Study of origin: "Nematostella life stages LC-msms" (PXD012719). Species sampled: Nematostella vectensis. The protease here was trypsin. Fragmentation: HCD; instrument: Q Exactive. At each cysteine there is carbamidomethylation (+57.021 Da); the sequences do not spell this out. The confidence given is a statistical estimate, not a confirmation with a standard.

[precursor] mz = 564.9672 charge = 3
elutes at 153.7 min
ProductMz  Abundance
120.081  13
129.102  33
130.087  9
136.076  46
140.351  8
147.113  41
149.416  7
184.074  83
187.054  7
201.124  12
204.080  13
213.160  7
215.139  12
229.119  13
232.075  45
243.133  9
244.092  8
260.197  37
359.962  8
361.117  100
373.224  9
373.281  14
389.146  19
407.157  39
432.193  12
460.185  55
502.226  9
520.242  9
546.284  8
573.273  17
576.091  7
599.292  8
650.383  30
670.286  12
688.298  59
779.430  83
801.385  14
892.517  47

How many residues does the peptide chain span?
Residues: 14.

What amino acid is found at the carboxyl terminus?
Lysine [K].

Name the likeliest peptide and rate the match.
CAEVLDILENYLLK
Est. probability: 0.99

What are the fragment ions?
m/z 129.102: y1-H2O
m/z 130.087: y1-NH3
m/z 136.076: imm. Y
m/z 147.113: y1
m/z 201.124: internal EV-CO
m/z 204.080: a2
m/z 213.160: internal VL
m/z 215.139: internal LE-CO
m/z 229.119: internal EV
m/z 232.075: b2
m/z 243.133: internal LE
m/z 244.092: internal EN
m/z 260.197: y2
m/z 361.117: b3
m/z 373.281: y3
m/z 389.146: internal ENY-H2O
m/z 407.157: internal ENY
m/z 432.193: a4
m/z 460.185: b4
m/z 520.242: internal LENY
m/z 573.273: b5
m/z 650.383: y5
m/z 670.286: b6-H2O
m/z 688.298: b6
m/z 779.430: y6
m/z 801.385: b7
m/z 892.517: y7

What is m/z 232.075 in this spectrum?
Peak at m/z 232.075, assigned b2: the first 2 residues (CA), charge 1+.

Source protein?
14-3-3 domain-containing protein (NEMVEDRAFT_v1g165473, A7S252), residues 100 to 113.

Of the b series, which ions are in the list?
b2, b3, b4, b5, b6 and b7.